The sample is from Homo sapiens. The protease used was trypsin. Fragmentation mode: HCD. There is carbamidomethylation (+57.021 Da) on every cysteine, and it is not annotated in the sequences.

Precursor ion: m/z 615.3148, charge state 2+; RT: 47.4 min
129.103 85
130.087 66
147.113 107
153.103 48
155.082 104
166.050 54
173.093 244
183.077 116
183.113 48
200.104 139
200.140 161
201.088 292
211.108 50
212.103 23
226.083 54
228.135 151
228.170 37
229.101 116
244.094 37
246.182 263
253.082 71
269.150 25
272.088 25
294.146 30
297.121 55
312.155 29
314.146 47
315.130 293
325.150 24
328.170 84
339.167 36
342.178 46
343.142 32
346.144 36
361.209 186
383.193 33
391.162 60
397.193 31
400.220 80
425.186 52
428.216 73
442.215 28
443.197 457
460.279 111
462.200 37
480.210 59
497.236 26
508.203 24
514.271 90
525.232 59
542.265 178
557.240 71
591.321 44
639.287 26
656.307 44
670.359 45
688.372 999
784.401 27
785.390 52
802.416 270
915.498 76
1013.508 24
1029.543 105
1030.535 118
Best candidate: AQN[+0.9840]LNPMVDVK
Confidence: medium
Other contenders: AQ[+0.9840]NLNPMVDVK (very low)
Protein's organism: Homo sapiens | Observed mass: 1228.615 Da
Peak labels (best match):
| m/z | ion |
|---|---|
| 147.113 | y1 |
| 246.182 | y2 |
| 361.209 | y3 |
| 460.279 | y4 |
| 591.321 | y5 |
| 688.372 | y6 |
| 802.416 | y7 |
| 915.498 | y8 |
| 1030.535 | y9 |
| 200.104 | b2 |
| 315.130 | b3 |
| 428.216 | b4 |
| 129.103 | y1-H2O |
| 130.087 | y1-NH3 |
| 228.170 | y2-H2O |
| 670.359 | y6-H2O |
| 784.401 | y7-H2O |
| 785.390 | y7-NH3 |
| 1013.508 | y9-NH3 |
| 183.077 | b2-NH3 |
| 297.121 | b3-H2O |
| 525.232 | b5-NH3 |
| 400.220 | a4 |
| 200.140 | internal-LN-CO |
| 212.103 | internal-NP |
| 228.135 | internal-LN |
| 229.101 | internal-PM |
| 244.094 | internal-QN[+0.9840] |
| 328.170 | internal-PMV |
| 343.142 | internal-NPM |
| 346.144 | internal-MVD |
| 442.215 | internal-NPMV |
| 443.197 | internal-PMVD |
| 542.265 | internal-PMVDV |